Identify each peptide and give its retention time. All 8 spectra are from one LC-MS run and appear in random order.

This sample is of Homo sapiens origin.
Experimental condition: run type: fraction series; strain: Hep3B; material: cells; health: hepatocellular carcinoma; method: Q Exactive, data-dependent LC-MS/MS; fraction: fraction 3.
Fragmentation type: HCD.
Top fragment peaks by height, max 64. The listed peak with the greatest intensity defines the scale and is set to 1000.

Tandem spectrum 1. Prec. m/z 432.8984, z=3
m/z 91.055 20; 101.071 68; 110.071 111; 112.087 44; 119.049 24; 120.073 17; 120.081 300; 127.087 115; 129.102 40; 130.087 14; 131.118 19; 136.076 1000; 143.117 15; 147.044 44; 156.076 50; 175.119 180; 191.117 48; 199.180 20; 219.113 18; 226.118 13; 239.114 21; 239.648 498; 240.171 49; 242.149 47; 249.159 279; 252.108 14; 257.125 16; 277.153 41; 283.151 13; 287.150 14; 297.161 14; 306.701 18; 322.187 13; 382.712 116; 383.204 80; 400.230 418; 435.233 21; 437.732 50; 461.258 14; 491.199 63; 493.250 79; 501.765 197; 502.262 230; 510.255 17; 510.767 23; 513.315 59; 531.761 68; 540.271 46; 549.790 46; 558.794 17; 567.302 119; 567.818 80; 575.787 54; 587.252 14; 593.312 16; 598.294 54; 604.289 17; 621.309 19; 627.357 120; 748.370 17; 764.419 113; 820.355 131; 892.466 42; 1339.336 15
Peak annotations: 175.119: y1; 400.230: y3; 513.315: y4; 627.357: y5; 764.419: y6; 382.712: y6++; 892.466: y7; 510.767: y8++; 567.302: y9++; 277.153: b2; 383.204: y3-NH3; 502.262: y8-NH3++; 558.794: y9-NH3++; 249.159: a2; 226.118: int. PQ; 242.149: int. LQ; 252.108: int. HN; 257.125: int. QQ; 493.250: int. QHNI; 101.071: immonium Q; 110.071: immonium H; 112.087: immonium R-NH3; 136.076: immonium Y
Suggested sequence: YLQQHNIPQR - 0.99
Recorded at 13.9 min

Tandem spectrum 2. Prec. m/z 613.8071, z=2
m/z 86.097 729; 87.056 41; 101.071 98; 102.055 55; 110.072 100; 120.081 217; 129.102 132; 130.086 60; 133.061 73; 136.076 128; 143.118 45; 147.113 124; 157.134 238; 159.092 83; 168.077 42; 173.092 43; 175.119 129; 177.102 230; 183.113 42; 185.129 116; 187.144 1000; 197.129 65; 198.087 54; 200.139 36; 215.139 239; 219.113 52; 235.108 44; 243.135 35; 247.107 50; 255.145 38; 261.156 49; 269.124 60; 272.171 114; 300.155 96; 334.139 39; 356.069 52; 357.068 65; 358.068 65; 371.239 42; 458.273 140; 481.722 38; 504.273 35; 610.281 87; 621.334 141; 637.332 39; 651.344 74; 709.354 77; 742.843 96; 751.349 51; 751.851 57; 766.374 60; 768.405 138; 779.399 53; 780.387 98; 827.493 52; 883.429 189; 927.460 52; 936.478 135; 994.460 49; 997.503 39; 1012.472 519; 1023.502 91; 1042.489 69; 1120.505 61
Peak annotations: 175.119: y1; 272.171: y2; 371.239: y3; 458.273: y4; 621.334: y5; 768.405: y6; 883.429: y7; 1012.472: y8; 215.139: b2; 255.145: y2-NH3; 994.460: y8-H2O; 197.129: b2-H2O; 187.144: a2; 243.135: int. IE; 86.097: immonium L/I; 102.055: immonium E; 120.081: immonium F; 136.076: immonium Y
Suggested sequence: TIEDFYSVPR - 0.99
Recorded at 29.9 min

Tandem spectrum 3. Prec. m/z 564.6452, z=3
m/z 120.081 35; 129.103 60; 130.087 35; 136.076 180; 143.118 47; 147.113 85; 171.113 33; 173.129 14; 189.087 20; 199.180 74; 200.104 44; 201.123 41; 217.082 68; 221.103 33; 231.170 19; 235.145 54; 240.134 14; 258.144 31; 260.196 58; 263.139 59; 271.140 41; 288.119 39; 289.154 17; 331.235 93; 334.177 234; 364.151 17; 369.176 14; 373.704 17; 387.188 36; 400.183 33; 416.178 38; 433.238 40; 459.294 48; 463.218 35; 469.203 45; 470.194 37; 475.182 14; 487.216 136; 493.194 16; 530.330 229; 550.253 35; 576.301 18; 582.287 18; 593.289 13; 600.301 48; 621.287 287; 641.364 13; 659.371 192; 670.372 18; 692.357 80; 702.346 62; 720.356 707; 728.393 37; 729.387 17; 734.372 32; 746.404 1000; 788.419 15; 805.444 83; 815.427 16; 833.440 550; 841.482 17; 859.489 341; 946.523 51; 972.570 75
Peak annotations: 147.113: y1; 260.196: y2; 331.235: y3; 459.294: y4; 530.330: y5; 659.371: y6; 746.404: y7; 373.704: y7++; 859.489: y8; 972.570: y9; 258.144: b2; 387.188: b3; 550.253: b4; 621.287: b5; 720.356: b6; 833.440: b7; 946.523: b8; 129.103: y1-H2O; 130.087: y1-NH3; 641.364: y6-H2O; 728.393: y7-H2O; 841.482: y8-H2O; 240.134: b2-H2O; 369.176: b3-H2O; 702.346: b6-H2O; 815.427: b7-H2O; 593.289: a5; 692.357: a6; 805.444: a7; 143.118: int. AV-CO; 171.113: int. AV; 173.129: int. IS-CO; 189.087: int. SE-CO; 200.104: int. AQ; 201.123: int. IS; 217.082: int. SE; 271.140: int. AQA; 288.119: int. SEA; 334.177: int. YAV; 364.151: int. EYA; 400.183: int. EAQA; 416.178: int. SEAQ; 463.218: int. EYAV; 493.194: int. EEYA; 136.076: immonium Y
Suggested sequence: KEEYAVLISEAQAIK - 0.99
Recorded at 35.4 min

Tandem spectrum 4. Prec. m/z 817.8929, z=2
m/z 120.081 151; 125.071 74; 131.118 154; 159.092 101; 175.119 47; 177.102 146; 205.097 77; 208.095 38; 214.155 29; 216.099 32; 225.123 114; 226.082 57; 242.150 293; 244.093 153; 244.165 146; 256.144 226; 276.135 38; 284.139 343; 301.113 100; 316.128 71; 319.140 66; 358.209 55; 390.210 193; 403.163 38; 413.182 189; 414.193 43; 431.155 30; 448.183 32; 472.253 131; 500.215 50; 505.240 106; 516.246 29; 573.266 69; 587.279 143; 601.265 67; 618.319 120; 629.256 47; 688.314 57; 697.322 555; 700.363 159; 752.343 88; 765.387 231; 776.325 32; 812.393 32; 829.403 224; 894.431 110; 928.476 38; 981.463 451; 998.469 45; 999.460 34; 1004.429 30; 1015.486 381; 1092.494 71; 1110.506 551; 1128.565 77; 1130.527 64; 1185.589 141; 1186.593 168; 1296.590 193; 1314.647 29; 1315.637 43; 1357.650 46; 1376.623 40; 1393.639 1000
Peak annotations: 175.119: y1; 390.210: y3; 505.240: y4; 618.319: y5; 765.387: y6; 894.431: y7; 981.463: y8; 1110.506: y9; 1296.590: y10; 1393.639: y11; 697.322: y11++; 242.150: b2; 1092.494: y9-H2O; 1376.623: y11-NH3; 688.314: y11-H2O++; 752.343: y12-H2O++; 225.123: b2-NH3; 999.460: b8-H2O; 214.155: a2; 216.099: int. SQ; 256.144: int. PW-CO; 284.139: int. PW; 316.128: int. WE; 403.163: int. WES; 413.182: int. PWE; 500.215: int. PWES; 629.256: int. PWESE; 776.325: int. PWESEF; 120.081: immonium F; 159.092: immonium W
Suggested sequence: IQPWESEFIDSQR - 0.99
Recorded at 35.8 min

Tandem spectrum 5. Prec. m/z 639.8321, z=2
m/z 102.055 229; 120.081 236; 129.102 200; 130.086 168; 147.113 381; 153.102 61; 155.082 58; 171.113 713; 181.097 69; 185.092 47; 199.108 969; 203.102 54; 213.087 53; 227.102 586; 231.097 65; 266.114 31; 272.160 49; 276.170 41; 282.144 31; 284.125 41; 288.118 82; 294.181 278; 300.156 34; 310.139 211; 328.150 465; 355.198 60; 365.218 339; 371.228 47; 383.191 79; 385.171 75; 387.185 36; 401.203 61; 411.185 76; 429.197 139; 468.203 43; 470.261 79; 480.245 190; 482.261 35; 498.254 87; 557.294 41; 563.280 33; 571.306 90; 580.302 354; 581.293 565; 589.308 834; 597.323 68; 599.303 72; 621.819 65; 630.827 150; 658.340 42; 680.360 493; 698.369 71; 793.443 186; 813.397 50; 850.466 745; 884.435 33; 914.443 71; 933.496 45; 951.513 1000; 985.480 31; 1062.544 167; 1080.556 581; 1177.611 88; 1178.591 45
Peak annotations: 147.113: y1; 294.181: y2; 365.218: y3; 480.245: y4; 581.293: y5; 680.360: y6; 793.443: y7; 850.466: y8; 951.513: y9; 1080.556: y10; 1177.611: y11; 589.308: y11++; 199.108: b2; 328.150: b3; 429.197: b4; 599.303: b6; 698.369: b7; 914.443: b9; 985.480: b10; 129.102: y1-H2O; 130.086: y1-NH3; 276.170: y2-H2O; 563.280: y5-H2O; 933.496: y9-H2O; 1062.544: y10-H2O; 580.302: y11-H2O++; 181.097: b2-H2O; 310.139: b3-H2O; 411.185: b4-H2O; 468.203: b5-H2O; 171.113: a2; 300.156: a3; 401.203: a4; 571.306: a6; 630.827: parent-H2O++; 203.102: int. ET-CO; 213.087: int. ET-H2O; 227.102: int. PE; 231.097: int. ET; 272.160: int. TGL; 288.118: int. ETG; 371.228: int. TGLV; 385.171: int. PETG; 387.185: int. VTDA; 498.254: int. PETGL; 597.323: int. PETGLV; 102.055: immonium E; 120.081: immonium F
Suggested sequence: TPETGLVTDAFK - 0.99
Recorded at 30.5 min

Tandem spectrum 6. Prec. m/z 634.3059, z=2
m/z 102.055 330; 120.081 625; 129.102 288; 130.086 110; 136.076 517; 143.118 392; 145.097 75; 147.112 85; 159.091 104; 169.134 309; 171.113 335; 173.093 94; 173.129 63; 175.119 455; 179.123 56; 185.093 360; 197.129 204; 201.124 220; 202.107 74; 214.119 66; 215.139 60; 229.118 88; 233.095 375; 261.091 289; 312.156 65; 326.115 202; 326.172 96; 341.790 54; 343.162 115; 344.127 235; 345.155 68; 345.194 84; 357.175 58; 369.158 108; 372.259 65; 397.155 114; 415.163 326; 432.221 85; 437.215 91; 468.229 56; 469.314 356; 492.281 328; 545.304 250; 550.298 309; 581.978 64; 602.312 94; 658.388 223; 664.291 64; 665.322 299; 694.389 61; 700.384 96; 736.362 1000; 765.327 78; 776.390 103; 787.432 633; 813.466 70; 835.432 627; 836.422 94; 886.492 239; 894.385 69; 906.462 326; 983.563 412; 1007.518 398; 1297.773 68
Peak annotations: 175.119: y1; 437.215: y3; 550.298: y4; 665.322: y5; 736.362: y6; 835.432: y7; 906.462: y8; 1007.518: y9; 261.091: b2; 344.127: b3-H2O; 415.163: b4-H2O; 102.055: a1; 233.095: a2; 143.118: int. AV-CO; 145.097: int. TA-CO; 171.113: int. AV; 173.093: int. TA; 201.124: int. DI-CO; 229.118: int. DI; 357.175: int. AVAD; 120.081: immonium F
Suggested sequence: EMTAVADIFDR - 0.99
Recorded at 38.5 min

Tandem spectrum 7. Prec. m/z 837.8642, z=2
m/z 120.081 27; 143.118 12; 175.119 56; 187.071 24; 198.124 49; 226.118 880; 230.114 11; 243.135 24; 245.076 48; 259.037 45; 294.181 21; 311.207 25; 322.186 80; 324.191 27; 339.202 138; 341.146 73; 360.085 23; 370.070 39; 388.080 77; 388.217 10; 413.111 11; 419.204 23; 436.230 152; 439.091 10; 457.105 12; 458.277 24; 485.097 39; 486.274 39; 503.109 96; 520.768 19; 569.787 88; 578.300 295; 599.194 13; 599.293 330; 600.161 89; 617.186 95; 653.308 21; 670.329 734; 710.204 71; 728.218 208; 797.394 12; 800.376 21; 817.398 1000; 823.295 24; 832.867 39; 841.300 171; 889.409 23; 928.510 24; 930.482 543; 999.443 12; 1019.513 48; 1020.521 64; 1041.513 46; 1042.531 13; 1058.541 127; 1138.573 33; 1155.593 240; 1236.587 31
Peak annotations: 175.119: y1; 322.186: y2; 436.230: y3; 599.293: y4; 670.329: y5; 817.398: y6; 930.482: y7; 1058.541: y8; 1155.593: y9; 578.300: y9++; 617.186: b5; 419.204: y3-NH3; 653.308: y5-NH3; 800.376: y6-NH3; 1041.513: y8-NH3; 1138.573: y9-NH3; 569.787: y9-NH3++; 728.218: b6-NH3; 841.300: b7-NH3; 198.124: int. PQ-CO; 226.118: int. PQ; 245.076: int. DE; 339.202: int. PQL; 341.146: int. DPQ; 486.274: int. PQLF; 120.081: immonium F
Suggested sequence: C(cam)DEDPQLFAYNFR - 0.99
Recorded at 45.4 min

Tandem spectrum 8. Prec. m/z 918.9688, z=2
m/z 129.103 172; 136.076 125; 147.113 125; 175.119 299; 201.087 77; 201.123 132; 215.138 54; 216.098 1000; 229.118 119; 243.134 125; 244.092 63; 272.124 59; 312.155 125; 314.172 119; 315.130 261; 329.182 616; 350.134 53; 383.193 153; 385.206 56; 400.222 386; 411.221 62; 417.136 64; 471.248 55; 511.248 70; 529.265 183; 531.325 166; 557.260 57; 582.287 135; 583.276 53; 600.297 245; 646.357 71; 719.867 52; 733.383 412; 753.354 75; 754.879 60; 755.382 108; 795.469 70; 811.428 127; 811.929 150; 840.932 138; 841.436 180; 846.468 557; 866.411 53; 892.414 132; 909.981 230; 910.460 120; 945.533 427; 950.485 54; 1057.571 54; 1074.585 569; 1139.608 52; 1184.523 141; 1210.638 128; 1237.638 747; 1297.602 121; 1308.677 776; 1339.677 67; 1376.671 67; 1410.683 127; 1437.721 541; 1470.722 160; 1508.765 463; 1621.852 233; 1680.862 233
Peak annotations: 175.119: y1; 531.325: y4; 646.357: y5; 733.383: y6; 846.468: y7; 945.533: y8; 1074.585: y9; 1237.638: y10; 1308.677: y11; 1437.721: y12; 1508.765: y13; 754.879: y13++; 1621.852: y14; 811.428: y14++; 216.098: b2; 329.182: b3; 400.222: b4; 529.265: b5; 600.297: b6; 892.414: b8; 1057.571: y9-NH3; 312.155: b3-NH3; 383.193: b4-NH3; 511.248: b5-H2O; 582.287: b6-H2O; 583.276: b6-NH3; 909.981: parent-H2O++; 910.460: parent-NH3++; 201.087: int. AE; 201.123: int. LS; 229.118: int. EV; 272.124: int. AEA; 314.172: int. LAE; 385.206: int. LAEA; 136.076: immonium Y; 755.382: y13++ M+1; 811.929: y14++ M+1
Suggested sequence: SQLAEAYEVLSDEVKR - 0.99
Recorded at 39.6 min